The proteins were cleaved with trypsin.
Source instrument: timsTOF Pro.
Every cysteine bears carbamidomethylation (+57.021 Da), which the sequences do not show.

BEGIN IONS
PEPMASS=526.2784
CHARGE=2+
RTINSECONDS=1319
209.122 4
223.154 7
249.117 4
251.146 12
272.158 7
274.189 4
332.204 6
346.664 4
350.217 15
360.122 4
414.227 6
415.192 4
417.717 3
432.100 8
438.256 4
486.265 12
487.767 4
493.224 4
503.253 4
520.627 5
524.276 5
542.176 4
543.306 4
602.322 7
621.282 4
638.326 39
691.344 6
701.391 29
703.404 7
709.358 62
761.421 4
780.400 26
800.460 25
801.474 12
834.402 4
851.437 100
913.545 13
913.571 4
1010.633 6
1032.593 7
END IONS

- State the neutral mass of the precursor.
  1050.542 Da; that is (m/z − 1.00728) times 2.

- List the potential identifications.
  SIAAANSYVR (prob. 99%)

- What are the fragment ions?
  b3	272.158
y2	274.189
b5	414.227
y8-NH3 2+	417.717
y4	524.276
y5	638.326
y6-H2O	691.344
y6	709.358
y7	780.400
y8-NH3	834.402
y8	851.437

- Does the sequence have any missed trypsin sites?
  It has none.

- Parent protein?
  Lon protease (lon, B8GX12), residues 632 to 641.